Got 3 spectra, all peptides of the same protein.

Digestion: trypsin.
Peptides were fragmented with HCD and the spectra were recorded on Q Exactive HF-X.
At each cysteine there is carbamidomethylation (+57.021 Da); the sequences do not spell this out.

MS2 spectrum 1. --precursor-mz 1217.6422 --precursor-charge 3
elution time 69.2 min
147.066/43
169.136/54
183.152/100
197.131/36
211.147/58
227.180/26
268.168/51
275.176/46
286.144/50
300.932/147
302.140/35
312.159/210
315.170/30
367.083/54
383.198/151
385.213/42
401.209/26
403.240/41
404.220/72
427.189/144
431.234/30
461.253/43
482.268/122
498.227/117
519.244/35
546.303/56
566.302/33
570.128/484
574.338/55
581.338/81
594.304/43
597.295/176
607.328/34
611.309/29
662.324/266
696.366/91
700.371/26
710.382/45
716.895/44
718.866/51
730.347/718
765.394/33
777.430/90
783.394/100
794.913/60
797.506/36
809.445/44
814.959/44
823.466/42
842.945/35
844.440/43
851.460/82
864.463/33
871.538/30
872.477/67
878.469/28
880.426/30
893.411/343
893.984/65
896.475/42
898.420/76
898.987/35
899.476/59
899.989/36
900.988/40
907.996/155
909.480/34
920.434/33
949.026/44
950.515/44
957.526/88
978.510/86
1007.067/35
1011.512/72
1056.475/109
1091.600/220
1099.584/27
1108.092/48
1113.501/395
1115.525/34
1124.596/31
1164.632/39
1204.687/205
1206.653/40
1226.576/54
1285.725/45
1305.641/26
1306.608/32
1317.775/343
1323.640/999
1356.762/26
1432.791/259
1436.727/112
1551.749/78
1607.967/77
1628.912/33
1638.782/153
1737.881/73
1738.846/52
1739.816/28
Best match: LIHQDGLSNLLIDPVDAVVSDLPIGYYPNDEGAK
Posterior probability: 0.99
Fragment ions: 169.136 internal PV-CO, 183.152 internal LP-CO, 197.131 internal PV, 211.147 internal LP, 227.180 b2, 268.168 internal PIG, 275.176 y3, 286.144 internal DGL, 302.140 internal VSD, 312.159 internal DPV, 315.170 internal LSN, 383.198 internal PVDA, 385.213 internal VDAV, 401.209 internal VVSD, 404.220 y4, 427.189 internal DPVD, 431.234 internal PIGY, 482.268 internal PVDAV, 519.244 y5, 546.303 b10(2+), 581.338 internal PVDAVV, 607.328 b5, 662.324 y12(2+), 716.895 b13(2+), 718.866 y13(2+), 730.347 y7, 777.430 b7, 814.959 b15(2+), 864.463 b8, 872.477 b16(2+), 893.411 y8, 898.987 b17-H2O(2+), 899.476 b17-NH3(2+), 907.996 b17(2+), 949.026 b18-NH3(2+), 950.515 a9, 957.526 b18(2+), 978.510 b9, 1007.067 b19(2+), 1056.475 y9, 1091.600 b10, 1099.584 b21-NH3(2+), 1108.092 b21(2+), 1113.501 y10, 1164.632 b22(2+), 1204.687 b11, 1226.576 y11, 1305.641 y12-H2O, 1306.608 y12-NH3, 1317.775 b12, 1323.640 y12, 1432.791 b13, 1436.727 y13, 1551.749 y14, 1628.912 b15, 1638.782 y15, 1737.881 y16

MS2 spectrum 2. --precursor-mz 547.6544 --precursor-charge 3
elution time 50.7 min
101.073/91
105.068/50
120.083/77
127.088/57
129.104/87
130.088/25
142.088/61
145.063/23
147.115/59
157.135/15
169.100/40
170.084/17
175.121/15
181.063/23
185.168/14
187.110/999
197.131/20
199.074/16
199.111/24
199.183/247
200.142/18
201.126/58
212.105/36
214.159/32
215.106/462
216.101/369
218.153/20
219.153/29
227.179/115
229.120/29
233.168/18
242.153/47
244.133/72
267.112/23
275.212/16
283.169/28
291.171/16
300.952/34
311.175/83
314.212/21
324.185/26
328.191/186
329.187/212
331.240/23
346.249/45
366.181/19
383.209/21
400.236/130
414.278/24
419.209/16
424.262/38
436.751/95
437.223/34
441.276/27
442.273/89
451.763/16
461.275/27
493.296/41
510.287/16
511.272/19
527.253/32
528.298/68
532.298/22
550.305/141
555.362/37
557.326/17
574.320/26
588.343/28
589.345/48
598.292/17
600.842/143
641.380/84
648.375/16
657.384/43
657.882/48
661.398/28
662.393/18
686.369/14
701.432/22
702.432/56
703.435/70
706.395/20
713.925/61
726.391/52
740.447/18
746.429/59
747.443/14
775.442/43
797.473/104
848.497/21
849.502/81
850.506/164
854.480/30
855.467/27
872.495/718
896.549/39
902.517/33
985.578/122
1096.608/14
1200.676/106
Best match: DVLISQLPNLSDAKK
Posterior probability: 0.99
Fragment ions: 101.073 imm(Q), 129.104 y1-H2O, 130.088 y1-NH3, 147.115 y1, 187.110 a2, 199.183 internal LI-CO, 200.142 internal AK, 201.126 internal IS, 212.105 internal PN, 214.159 internal QL-CO, 215.106 b2, 216.101 internal SQ, 227.179 internal LI, 242.153 internal QL, 275.212 y2, 311.175 internal ISQ-H2O, 314.212 internal LIS, 328.191 b3, 329.187 internal ISQ, 346.249 y3, 436.751 y8(2+), 441.276 b4, 442.273 internal LISQ, 461.275 y4, 493.296 y9(2+), 527.253 internal PNLSD, 557.326 y10(2+), 598.292 internal PNLSDA, 600.842 y11(2+), 648.375 y12-H2O(2+), 657.384 y12(2+), 657.882 y12(2+) M+1, 661.398 y6, 713.925 y13(2+), 775.442 y7, 848.497 b8-H2O, 854.480 y8-H2O, 855.467 y8-NH3, 872.495 y8, 985.578 y9, 1096.608 y10-NH3, 1200.676 y11

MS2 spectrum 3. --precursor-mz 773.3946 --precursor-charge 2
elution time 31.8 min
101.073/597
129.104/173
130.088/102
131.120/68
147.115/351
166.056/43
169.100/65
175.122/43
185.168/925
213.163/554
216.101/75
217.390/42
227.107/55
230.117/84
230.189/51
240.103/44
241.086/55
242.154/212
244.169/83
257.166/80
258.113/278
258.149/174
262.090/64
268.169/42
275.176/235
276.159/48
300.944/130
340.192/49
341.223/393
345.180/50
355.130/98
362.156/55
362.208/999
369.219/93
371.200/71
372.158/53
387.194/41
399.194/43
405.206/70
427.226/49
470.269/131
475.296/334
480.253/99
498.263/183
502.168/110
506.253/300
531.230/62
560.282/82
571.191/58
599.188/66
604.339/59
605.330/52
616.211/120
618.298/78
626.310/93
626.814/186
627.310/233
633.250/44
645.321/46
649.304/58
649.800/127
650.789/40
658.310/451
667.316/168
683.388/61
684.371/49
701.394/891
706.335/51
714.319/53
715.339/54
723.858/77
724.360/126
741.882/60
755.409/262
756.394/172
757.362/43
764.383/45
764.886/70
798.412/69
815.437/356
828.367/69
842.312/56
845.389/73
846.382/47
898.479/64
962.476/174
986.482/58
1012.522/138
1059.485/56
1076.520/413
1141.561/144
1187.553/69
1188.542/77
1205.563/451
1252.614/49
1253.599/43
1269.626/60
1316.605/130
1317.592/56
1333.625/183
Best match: VLQENM[Oxidation]NPELSQK
Posterior probability: 0.99
Fragment ions: 101.073 imm(Q), 129.104 y1-H2O, 130.088 y1-NH3, 147.115 y1, 185.168 a2, 213.163 b2, 216.101 internal SQ, 227.107 internal PE, 230.117 internal QE-CO, 240.103 internal QE-H2O, 242.154 internal LQ, 257.166 y2-H2O, 258.113 internal QE, 258.149 y2-NH3, 262.090 internal NM[Oxidation], 275.176 y2, 340.192 internal PEL, 341.223 b3, 345.180 y3-NH3, 362.208 y3, 371.200 internal LQE, 372.158 internal QEN, 427.226 internal PELS, 470.269 b4, 475.296 y4, 604.339 y5, 658.310 y11-H2O(2+), 667.316 y11(2+), 683.388 y6-H2O, 684.371 y6-NH3, 701.394 y6, 714.319 b6-NH3, 715.339 y12-NH3(2+), 723.858 y12(2+), 724.360 y12(2+) M+1, 764.383 precursor-H2O(2+), 764.886 precursor-NH3(2+), 798.412 y7-NH3, 815.437 y7, 828.367 b7-NH3, 845.389 b7, 898.479 y8-CH4SO, 962.476 y8, 1012.522 y9-CH4SO, 1059.485 y9-NH3, 1076.520 y9, 1141.561 y10-CH4SO, 1187.553 y10-H2O, 1188.542 y10-NH3, 1205.563 y10, 1253.599 b11-H2O, 1269.626 y11-CH4SO, 1316.605 y11-NH3, 1333.625 y11

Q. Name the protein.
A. Class I SAM-dependent methyltransferase (BTBSAS_10280, A0A1D2LXR1, Brochothrix thermosphacta).

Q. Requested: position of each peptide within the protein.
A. VLQENMNPELSQK (45-57), LIHQDGLSNLLIDPVDAVVSDLPIGYYPNDEGAK (175-208), DVLISQLPNLSDAKK (301-315).

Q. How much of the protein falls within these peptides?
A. They cover 19% of the protein, 62 of its 330 residues.